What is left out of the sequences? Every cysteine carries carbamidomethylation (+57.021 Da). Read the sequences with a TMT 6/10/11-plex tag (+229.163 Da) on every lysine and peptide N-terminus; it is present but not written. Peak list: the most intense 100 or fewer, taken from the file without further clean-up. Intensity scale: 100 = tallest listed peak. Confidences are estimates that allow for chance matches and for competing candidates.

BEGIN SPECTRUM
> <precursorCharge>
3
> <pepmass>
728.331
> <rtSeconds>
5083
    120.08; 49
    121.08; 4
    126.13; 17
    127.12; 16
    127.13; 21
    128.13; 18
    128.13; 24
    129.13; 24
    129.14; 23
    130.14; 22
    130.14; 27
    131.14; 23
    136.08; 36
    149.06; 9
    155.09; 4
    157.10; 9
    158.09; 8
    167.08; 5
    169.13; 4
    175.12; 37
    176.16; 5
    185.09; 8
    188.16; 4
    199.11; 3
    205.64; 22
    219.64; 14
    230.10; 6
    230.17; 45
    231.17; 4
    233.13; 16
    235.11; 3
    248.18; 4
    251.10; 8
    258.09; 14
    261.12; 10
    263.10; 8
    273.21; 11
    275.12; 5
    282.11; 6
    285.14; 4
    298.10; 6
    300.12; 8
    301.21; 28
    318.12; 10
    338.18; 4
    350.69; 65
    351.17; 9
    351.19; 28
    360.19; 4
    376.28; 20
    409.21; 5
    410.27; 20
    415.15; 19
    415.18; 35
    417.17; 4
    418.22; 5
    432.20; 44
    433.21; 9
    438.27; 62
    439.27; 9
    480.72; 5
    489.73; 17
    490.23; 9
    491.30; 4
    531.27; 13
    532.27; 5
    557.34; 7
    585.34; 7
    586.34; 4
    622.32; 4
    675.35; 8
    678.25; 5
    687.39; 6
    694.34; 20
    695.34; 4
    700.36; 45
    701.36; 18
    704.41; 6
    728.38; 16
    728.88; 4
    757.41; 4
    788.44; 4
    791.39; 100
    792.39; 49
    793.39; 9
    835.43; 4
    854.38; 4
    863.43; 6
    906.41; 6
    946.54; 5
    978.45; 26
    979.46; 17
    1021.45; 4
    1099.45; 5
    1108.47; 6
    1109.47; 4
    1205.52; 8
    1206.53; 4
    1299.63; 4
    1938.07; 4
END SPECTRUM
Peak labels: 175.12: y(1); 432.20: y(3); 531.27: y(4); 694.34: y(5); 791.39: y(6); 906.41: y(7); 1021.45: y(8); 1108.47: y(9); 1205.52: y(10); 301.21: b(1); 438.27: b(2); 219.64: b(2)²⁺; 585.34: b(3); 700.36: b(4); 350.69: b(4)²⁺; 863.43: b(5); 978.45: b(6); 489.73: b(6)²⁺; 158.09: y(1)-NH3; 318.12: y(2)-NH3; 415.18: y(3)-NH3; 480.72: b(6)-H2O²⁺; 273.21: a(1); 410.27: a(2); 557.34: a(3); 835.43: a(5); 157.10: internal PS-CO; 167.08: internal PS-H2O; 185.09: internal PS; 230.10: internal PC-CO; 233.13: internal PY-CO; 235.11: internal FD-CO; 258.09: internal PC; 261.12: internal PY; 263.10: internal FD; 282.11: internal DPS-H2O; 285.14: internal HF; 300.12: internal DPS; 360.19: internal PYV; 415.15: internal DPSD; 120.08: F immonium; 136.08: Y immonium; 230.17: cleaved tag; 126.13: reporter; 127.12: reporter; 127.13: reporter; 128.13: reporter; 128.13: reporter; 129.13: reporter; 129.14: reporter; 130.14: reporter; 130.14: reporter; 131.14: reporter; 121.08: F immonium+i; 231.17: cleaved tag+i; 351.19: b(4)²⁺+i; 433.21: y(3)+i; 439.27: b(2)+i; 490.23: b(6)²⁺+i; 532.27: y(4)+i; 586.34: b(3)+i; 695.34: y(5)+i; 701.36: b(4)+i; 792.39: y(6)+i; 793.39: y(6)+2i; 979.46: b(6)+i; 1109.47: y(9)+i; 1206.53: y(10)+i
Peptide matches: {"AHFDYDPSDDPYVPCR": "99%"}
Mods: only the fixed ones
Elemental formula: C94[13C]4H136N23[15N]O31S
Cleavages seen: 14 of 15
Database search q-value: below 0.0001
From protein: Protein PALS1 (Pals1, Q9JLB2)
Protein's organism: Mus musculus
Order not fixed by the main ion series: P14-C15

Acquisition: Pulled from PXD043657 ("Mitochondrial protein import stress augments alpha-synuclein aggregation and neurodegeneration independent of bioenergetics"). The origin of the sample is Mus musculus. Experimental condition: material: spinal cord, Triton X-100 insoluble fraction; extract: 0.5% Triton X-100 insoluble fraction. The protein sample was treated with trypsin for digestion. Instrument = Orbitrap Fusion Lumos.